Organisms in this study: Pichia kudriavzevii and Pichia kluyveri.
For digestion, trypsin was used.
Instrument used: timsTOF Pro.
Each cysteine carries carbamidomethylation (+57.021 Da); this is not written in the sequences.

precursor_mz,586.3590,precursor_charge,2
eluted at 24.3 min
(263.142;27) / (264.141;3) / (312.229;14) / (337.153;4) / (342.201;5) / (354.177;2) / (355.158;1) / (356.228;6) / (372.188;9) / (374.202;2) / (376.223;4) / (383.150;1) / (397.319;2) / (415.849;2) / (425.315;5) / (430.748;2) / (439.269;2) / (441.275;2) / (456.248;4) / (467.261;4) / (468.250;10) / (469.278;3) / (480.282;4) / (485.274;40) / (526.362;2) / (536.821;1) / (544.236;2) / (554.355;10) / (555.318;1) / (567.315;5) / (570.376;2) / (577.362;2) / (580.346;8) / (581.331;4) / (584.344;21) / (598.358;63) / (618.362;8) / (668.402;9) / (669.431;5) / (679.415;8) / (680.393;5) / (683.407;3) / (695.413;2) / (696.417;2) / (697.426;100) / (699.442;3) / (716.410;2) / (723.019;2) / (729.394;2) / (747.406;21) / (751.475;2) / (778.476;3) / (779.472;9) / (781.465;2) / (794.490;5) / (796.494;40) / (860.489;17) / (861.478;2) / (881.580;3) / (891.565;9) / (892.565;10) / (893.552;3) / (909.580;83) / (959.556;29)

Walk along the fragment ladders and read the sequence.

For precursor m/z 586.3590 and charge 2+: neutral mass 1170.703 Da.

y series (read from the C-terminus; start 19.018, water plus a proton):
y2 263.142: +244.124 = a gap, perhaps F + P, or L/I + M
y3 376.223: +113.081 = L/I
y5 618.362: +242.139 = a gap, perhaps E + L/I, or K + N
y6 747.406: +129.044 = E
y7 860.489: +113.083 = L/I
y8 959.556: +99.067 = V
How far from the last y ion to MH+? 212.15 = a gap, perhaps L/I + V

We read the b series from the N-terminus, starting from a proton (1.007):
b 312.229: +311.222 = residues left unassigned
b 425.315: +113.086 = L/I
b 554.355: +129.040 = E
b 668.402: +114.047 = N
b 796.494: +128.092 = K
b 909.580: +113.086 = L/I
Step from the final b ion to the whole peptide (MH+ - H2O): 244.12 = a gap, perhaps F + P, or L/I + M

Putting the steps together: [gap 212.15]VLENKL[gap 244.124]. This is not a full sequence. Mass does not tell L from I, so L stands for either.

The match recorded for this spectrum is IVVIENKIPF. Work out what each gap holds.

IV weighs 212.152, for the gap of 212.15.
PF weighs 244.121, for the gap of 244.124.
Whole peptide: calculated 1170.701 Da, measured 1170.703.

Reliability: firm, 99%
Assignments: 263.142 = y2+; 312.229 = b3+; 342.201 = internal-VIE; 354.177 = internal-ENK-H2O; 356.228 = internal-NKI; 372.188 = internal-ENK; 374.202 = y6++; 376.223 = y3+; 397.319 = a4+; 425.315 = b4+; 430.748 = y7++; 441.275 = internal-VVIE; 456.248 = internal-VIEN; 480.282 = y8++; 485.274 = internal-IENK; 526.362 = a5+; 554.355 = b5+; 618.362 = y5+; 668.402 = b6+; 729.394 = y6-H2O+; 747.406 = y6+; 778.476 = b7-H2O+; 779.472 = b7-NH3+; 796.494 = b7+; 860.489 = y7+; 881.580 = a8+; 891.565 = b8-H2O+; 892.565 = b8-H2O+ M+1; 909.580 = b8+; 959.556 = y8+